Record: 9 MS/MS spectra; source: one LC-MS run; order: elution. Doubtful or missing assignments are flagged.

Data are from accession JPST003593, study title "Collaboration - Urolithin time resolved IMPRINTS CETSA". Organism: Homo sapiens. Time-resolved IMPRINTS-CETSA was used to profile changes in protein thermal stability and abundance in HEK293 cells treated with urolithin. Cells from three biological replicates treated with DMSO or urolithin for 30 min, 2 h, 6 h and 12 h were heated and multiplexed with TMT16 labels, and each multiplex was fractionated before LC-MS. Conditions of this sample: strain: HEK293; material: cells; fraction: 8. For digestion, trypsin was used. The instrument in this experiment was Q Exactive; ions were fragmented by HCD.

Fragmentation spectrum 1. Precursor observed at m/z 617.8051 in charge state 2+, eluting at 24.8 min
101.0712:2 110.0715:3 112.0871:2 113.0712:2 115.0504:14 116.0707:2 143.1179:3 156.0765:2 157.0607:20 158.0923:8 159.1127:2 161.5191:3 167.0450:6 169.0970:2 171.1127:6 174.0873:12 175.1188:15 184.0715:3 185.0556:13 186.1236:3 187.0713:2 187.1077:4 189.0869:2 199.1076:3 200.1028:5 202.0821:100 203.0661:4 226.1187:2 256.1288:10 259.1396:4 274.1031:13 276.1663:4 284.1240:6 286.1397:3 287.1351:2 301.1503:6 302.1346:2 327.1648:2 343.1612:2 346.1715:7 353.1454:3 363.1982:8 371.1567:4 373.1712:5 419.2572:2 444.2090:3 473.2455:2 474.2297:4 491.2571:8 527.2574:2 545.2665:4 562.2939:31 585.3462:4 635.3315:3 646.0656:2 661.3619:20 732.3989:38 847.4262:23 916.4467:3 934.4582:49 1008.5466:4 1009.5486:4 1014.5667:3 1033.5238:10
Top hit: unidentified
Precursor neutral mass: 1233.596 Da

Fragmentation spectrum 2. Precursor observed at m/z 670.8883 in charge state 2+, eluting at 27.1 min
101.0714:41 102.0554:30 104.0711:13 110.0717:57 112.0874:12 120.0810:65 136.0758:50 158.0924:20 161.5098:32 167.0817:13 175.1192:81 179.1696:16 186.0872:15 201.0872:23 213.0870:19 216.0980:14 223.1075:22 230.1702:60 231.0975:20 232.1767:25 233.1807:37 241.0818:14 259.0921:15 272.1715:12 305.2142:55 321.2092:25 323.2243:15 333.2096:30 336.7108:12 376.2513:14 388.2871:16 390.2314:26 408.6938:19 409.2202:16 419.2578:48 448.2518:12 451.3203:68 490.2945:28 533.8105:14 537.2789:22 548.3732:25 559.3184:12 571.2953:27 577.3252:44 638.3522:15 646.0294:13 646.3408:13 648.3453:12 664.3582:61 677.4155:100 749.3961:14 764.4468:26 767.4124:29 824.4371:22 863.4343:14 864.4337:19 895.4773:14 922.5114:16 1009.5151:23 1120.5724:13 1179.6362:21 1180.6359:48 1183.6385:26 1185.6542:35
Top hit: [TMTpro]-NASSPEK[TMTpro] (prob. 75%); else something unlisted (prob. 25%)
Precursor neutral mass: 1339.762 Da
Interpreted peaks: 677.4155 (y3) | 451.3203 (y1) | 664.3582 (b4) | 305.2142 (intact tag) | 419.2578 (b1) | 577.3252 (b3) | 102.0554 (immonium E) | 490.2945 (b2) | 764.4468 (y4) | 922.5114 (y6) | 559.3184 (b3-H2O)

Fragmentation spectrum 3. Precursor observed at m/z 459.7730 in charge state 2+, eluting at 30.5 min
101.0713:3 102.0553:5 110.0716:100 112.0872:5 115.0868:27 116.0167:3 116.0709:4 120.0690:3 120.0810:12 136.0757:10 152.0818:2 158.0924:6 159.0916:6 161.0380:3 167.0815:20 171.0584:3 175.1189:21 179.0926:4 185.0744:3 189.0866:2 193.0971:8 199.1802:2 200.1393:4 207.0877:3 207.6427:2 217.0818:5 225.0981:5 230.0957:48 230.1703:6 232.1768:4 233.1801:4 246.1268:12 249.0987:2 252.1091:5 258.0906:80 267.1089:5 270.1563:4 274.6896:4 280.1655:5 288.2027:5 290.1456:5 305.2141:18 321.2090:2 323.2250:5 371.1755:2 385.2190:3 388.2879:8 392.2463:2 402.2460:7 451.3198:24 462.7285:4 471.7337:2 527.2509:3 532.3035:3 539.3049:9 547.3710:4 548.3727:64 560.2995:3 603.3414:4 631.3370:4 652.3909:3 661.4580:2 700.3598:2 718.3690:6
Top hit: unidentified
Precursor neutral mass: 917.531 Da

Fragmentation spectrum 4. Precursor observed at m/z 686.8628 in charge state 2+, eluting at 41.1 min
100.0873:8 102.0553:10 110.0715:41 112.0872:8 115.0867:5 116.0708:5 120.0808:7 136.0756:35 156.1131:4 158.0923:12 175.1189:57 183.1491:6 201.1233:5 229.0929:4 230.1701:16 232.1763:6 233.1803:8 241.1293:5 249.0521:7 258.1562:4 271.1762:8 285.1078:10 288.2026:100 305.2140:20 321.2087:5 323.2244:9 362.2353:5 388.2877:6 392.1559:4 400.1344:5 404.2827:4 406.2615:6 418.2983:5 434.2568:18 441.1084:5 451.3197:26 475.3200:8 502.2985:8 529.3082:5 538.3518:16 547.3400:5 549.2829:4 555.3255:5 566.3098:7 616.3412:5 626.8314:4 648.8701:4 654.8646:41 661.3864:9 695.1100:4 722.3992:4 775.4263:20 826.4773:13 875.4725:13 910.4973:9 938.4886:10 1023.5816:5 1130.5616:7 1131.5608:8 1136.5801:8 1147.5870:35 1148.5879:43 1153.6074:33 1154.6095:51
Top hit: [TMTpro]-ELNNYIM[Oxidation]R (prob. 70%); else [TMTpro]-ELNNYM[Oxidation]IR (prob. 5%); else something unlisted (prob. 25%)
The order of two neighbouring residues is in doubt.
Precursor neutral mass: 1371.711 Da
Interpreted peaks under the best match: 175.1189 (y1) | 654.8646 (p-CH4SO(2+)) | 136.0756 (immonium Y) | 775.4263 (b4) | 305.2140 (intact tag) | 434.2568 (b1) | 875.4725 (y7-CH4SO) | 158.0923 (y1-NH3) | 102.0553 (immonium E) | 938.4886 (b5) | 661.3864 (b3) | 910.4973 (a5) | 112.0872 (immonium R-NH3) | 406.2615 (a1) | 547.3400 (b2) | 258.1562 (y2-CH4SO)

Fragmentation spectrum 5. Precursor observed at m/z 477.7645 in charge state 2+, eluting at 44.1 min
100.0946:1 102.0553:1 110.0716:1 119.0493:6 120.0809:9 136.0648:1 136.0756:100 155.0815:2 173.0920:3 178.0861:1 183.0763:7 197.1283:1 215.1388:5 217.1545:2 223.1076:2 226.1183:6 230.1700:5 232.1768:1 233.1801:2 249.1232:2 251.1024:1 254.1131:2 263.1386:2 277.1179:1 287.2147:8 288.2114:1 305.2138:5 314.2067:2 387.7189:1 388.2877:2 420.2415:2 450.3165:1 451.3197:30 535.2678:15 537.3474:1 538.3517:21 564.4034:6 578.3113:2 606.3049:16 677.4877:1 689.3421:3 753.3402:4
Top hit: no confident match
Precursor neutral mass: 953.514 Da

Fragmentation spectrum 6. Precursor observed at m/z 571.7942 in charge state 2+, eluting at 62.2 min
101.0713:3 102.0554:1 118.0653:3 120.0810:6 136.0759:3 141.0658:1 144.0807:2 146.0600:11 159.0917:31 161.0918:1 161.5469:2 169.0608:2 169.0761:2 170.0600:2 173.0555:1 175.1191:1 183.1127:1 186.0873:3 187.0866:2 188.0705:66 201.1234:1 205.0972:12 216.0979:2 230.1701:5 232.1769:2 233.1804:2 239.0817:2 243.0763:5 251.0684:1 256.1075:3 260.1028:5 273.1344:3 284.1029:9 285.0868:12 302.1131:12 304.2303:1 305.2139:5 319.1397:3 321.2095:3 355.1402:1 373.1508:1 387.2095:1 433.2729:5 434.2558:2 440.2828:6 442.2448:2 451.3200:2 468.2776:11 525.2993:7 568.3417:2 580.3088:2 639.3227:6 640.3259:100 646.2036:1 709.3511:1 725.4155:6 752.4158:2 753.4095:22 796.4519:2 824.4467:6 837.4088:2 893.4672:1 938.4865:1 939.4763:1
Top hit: unknown
Precursor neutral mass: 1141.574 Da

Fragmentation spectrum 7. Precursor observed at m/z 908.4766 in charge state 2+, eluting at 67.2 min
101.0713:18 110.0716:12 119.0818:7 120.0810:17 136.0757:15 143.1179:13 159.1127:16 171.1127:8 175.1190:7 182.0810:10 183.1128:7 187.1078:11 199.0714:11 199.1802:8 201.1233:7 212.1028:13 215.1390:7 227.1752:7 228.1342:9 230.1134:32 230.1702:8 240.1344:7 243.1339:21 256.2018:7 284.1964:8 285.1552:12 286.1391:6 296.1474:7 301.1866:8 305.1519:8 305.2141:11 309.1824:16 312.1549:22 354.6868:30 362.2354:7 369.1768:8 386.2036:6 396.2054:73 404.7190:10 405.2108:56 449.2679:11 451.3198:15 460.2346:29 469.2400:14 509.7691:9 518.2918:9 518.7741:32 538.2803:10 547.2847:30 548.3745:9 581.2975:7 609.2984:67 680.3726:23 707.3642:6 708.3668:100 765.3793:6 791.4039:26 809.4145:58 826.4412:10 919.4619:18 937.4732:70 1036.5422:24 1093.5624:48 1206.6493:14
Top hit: unknown
Precursor neutral mass: 1814.939 Da

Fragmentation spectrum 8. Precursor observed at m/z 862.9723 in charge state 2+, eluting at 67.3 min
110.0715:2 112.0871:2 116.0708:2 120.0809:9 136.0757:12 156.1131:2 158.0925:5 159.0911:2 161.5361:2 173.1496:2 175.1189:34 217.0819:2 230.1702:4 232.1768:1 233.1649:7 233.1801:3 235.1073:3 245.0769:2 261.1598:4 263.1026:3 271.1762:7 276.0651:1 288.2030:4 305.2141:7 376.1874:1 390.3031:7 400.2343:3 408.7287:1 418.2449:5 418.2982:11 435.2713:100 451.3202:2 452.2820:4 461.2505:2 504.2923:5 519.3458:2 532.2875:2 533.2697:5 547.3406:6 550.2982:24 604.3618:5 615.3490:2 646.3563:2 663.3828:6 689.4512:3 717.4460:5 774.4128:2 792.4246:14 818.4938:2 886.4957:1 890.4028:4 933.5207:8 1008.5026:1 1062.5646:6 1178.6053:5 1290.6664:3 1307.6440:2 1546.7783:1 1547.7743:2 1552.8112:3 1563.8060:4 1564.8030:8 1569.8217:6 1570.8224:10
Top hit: not identified
Precursor neutral mass: 1723.930 Da

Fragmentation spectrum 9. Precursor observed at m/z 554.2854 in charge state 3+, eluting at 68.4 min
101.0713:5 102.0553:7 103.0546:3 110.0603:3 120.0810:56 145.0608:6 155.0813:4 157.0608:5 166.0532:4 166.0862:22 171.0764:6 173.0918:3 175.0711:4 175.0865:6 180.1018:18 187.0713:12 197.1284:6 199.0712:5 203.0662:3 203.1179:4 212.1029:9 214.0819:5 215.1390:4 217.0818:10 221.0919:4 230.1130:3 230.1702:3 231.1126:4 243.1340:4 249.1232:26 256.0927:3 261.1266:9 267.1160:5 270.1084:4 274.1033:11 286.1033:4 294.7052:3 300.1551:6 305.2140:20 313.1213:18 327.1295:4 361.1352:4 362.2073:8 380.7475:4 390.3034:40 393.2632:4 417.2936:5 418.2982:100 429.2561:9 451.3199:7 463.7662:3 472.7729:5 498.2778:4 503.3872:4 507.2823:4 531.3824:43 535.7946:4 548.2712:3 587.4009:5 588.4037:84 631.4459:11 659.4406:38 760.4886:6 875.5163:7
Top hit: not identified
Precursor neutral mass: 1659.834 Da